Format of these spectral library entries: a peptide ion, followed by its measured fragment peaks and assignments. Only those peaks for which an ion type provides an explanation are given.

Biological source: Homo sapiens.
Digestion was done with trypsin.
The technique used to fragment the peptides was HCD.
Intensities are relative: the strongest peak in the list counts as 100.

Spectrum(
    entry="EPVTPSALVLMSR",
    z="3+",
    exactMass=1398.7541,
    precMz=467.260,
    x=[173.129, 175.119, 185.165, 201.124, 209.093, 213.160, 238.119, 245.126, 256.129, 262.153, 298.179, 369.213, 376.166, 393.192, 409.209, 506.277, 605.346, 664.330, 682.343, 718.427, 795.431, 876.500, 894.491],
    h=[10, 23, 15, 17, 10, 8, 11, 13, 8, 19, 4, 8, 7, 67, 27, 100, 40, 8, 19, 7, 8, 4, 4],
    ann=["internal VT-CO", "y1", "internal LV-CO", "internal VT", "b2-H2O", "internal LV", "internal PSA-H2O", "y2-NH3", "internal PSA", "y2", "a3", "internal PSAL", "y3-NH3", "y3", "b4-H2O", "y4", "y5", "b7-H2O", "b7", "y6", "b8", "y8", "b9"]
)
Probability: 0.99

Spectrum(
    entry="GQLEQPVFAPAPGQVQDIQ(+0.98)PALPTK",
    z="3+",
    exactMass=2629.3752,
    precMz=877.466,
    x=[101.072, 120.081, 129.103, 147.113, 169.098, 186.088, 197.129, 225.123, 242.150, 243.134, 283.140, 299.172, 345.214, 371.192, 382.209, 428.213, 626.388, 738.386, 746.905, 755.432, 830.950, 866.464, 868.514, 899.466, 970.502, 983.543, 1111.602, 1138.594, 1210.670, 1492.808],
    h=[16, 24, 14, 21, 17, 43, 15, 13, 54, 15, 33, 18, 100, 17, 18, 14, 49, 14, 65, 22, 21, 31, 15, 14, 25, 25, 37, 14, 16, 20],
    ann=["imm(Q)", "imm(F)", "y1-H2O", "y1", "internal AP", "b2", "internal PV", "internal LE-H2O", "internal QL", "internal LE", "internal PGQ", "b3", "y3", "internal QLE", "internal PGQV", "b4", "y6", "y14-NH3++", "y14++", "y7", "y16++", "y17++", "y8", "b8", "b9", "y9", "y10", "b11", "y11", "y14"]
)
Probability: 0.99

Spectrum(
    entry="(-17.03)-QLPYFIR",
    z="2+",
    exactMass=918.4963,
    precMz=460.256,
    x=[120.081, 136.076, 175.119, 197.129, 225.124, 233.129, 261.124, 271.177, 288.203, 311.139, 322.178, 348.198, 408.193, 418.245, 435.272, 581.310, 598.336, 695.388],
    h=[2, 5, 26, 30, 4, 53, 16, 5, 23, 2, 11, 84, 5, 1, 92, 2, 100, 43],
    ann=["imm(F)", "imm(Y)", "y1", "a2", "b2", "internal PY-CO", "internal PY", "y2-NH3", "y2", "internal YF", "b3", "y5++", "internal PYF", "y3-NH3", "y3", "y4-NH3", "y4", "y5"]
)
Probability: 0.99

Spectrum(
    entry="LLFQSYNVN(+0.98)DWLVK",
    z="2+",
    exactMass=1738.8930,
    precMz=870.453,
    x=[120.081, 130.086, 136.075, 147.112, 159.091, 199.180, 216.096, 227.174, 246.180, 276.133, 359.263, 363.166, 374.243, 389.217, 530.223, 545.343, 660.369, 674.827, 748.858, 775.395, 874.463, 988.505, 1151.570, 1221.567, 1238.602, 1349.638, 1366.663, 1513.736],
    h=[53, 5, 5, 14, 5, 61, 4, 70, 18, 54, 13, 12, 10, 10, 11, 35, 28, 14, 5, 100, 23, 44, 32, 4, 92, 19, 15, 17],
    ann=["imm(F)", "y1-NH3", "imm(Y)", "y1", "imm(W)", "a2", "internal QS", "b2", "y2", "internal FQ", "y3", "internal FQS", "b3", "internal LFQ", "internal N(+0.98)DWL", "y4", "y5", "y11-H2O++", "y12-NH3++", "y6", "y7", "y8", "y9", "y10-NH3", "y10", "y11-NH3", "y11", "y12"]
)
Probability: 0.99